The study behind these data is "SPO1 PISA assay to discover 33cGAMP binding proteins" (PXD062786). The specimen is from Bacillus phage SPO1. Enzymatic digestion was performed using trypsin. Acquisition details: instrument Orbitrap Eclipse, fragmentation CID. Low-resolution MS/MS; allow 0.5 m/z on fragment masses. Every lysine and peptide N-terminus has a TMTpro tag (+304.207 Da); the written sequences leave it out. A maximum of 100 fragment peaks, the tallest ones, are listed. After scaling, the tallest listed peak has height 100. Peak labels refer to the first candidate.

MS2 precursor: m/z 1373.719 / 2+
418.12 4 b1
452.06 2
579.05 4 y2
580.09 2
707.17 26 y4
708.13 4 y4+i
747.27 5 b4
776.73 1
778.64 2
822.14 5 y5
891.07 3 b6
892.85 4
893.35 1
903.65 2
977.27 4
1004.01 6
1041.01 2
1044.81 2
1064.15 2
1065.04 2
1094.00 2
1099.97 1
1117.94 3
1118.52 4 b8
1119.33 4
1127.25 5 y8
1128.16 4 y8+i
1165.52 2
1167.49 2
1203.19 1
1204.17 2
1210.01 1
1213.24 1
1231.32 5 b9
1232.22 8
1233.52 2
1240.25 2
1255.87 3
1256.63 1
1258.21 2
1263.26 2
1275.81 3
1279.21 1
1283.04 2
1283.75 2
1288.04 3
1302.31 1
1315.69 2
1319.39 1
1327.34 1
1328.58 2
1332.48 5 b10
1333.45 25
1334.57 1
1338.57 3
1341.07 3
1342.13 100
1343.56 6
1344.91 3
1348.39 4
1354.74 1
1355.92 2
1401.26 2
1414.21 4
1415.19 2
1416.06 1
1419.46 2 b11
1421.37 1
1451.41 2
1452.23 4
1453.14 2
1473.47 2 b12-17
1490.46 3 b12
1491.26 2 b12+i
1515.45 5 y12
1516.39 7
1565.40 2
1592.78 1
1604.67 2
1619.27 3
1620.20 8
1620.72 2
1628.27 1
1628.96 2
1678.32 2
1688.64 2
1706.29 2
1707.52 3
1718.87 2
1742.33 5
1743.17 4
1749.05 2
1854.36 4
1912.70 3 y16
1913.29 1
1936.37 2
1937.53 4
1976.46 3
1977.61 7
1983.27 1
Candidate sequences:
#1 ILSESGLNITSAESM(ox)ADGAQK (prob. 99%)
Monoisotopic mass: 2745.4352 Da | Explained intensity: 22% | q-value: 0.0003 | Precursor neutral mass: 2745.423 Da